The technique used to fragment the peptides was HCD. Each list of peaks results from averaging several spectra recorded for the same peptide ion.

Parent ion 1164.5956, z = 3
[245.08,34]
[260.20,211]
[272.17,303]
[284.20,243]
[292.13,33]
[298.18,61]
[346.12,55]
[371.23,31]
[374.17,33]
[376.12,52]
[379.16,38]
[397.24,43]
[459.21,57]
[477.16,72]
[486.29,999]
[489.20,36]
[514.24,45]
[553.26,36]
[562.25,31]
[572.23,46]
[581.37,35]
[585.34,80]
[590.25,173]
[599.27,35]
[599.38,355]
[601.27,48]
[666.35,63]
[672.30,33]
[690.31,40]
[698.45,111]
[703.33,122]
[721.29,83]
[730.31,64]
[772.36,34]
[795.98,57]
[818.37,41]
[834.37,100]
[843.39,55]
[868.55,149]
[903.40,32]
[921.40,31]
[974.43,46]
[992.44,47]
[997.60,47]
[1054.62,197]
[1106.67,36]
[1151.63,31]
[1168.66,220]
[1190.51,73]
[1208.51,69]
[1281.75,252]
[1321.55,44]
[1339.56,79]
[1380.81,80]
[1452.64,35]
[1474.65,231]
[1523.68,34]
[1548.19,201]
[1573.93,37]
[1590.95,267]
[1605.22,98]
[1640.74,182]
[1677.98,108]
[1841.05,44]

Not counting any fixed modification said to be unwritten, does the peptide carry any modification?
None to report.

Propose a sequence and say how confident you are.
1. ITDEMLMSASEMLAQYSPLVLNGEGLVLPELK, 0.99

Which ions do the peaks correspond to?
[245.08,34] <int DE>
[260.20,211] <y2>
[272.17,303] <none>
[284.20,243] <none>
[292.13,33] <int QY>
[298.18,61] <int SPL>
[346.12,55] <int TDE>
[371.23,31] <y3-H2O>
[374.17,33] <int EML>
[376.12,52] <int DEM>
[379.16,38] <int QYS>
[397.24,43] <int SPLV>
[459.21,57] <b4>
[477.16,72] <int TDEM>
[486.29,999] <y4>
[489.20,36] <int DEML>
[514.24,45] <none>
[553.26,36] <none>
[562.25,31] <a5>
[572.23,46] <b5-H2O>
[581.37,35] <y5-H2O>
[585.34,80] <none>
[590.25,173] <b5>
[599.27,35] <none>
[599.38,355] <y5>
[601.27,48] <none>
[666.35,63] <none>
[672.30,33] <none>
[690.31,40] <none>
[698.45,111] <y6>
[703.33,122] <b6>
[721.29,83] <none>
[730.31,64] <none>
[772.36,34] <none>
[795.98,57] <y15++>
[818.37,41] <none>
[834.37,100] <b7>
[843.39,55] <none>
[868.55,149] <y8>
[903.40,32] <b8-H2O>
[921.40,31] <b8>
[974.43,46] <b9-H2O>
[992.44,47] <b9>
[997.60,47] <y9>
[1054.62,197] <y10>
[1106.67,36] <none>
[1151.63,31] <y11-NH3>
[1168.66,220] <y11>
[1190.51,73] <b11-H2O>
[1208.51,69] <b11>
[1281.75,252] <y12>
[1321.55,44] <b12-H2O>
[1339.56,79] <b12>
[1380.81,80] <y13>
[1452.64,35] <b13>
[1474.65,231] <none>
[1523.68,34] <b14>
[1548.19,201] <none>
[1573.93,37] <y15-NH3>
[1590.95,267] <y15>
[1605.22,98] <none>
[1640.74,182] <none>
[1677.98,108] <y16>
[1841.05,44] <y17>

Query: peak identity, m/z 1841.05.
mz=1841.05; ion=y17; description=the last 17 residues (YSPLVLNGEGLVLPELK), charge 1+

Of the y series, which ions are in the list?
y2, y4, y5, y6, y8, y9, y10, y11, y12, y13, y15, y16 and y17.

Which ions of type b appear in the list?
b4, b5, b6, b7, b8, b9, b11, b12, b13 and b14.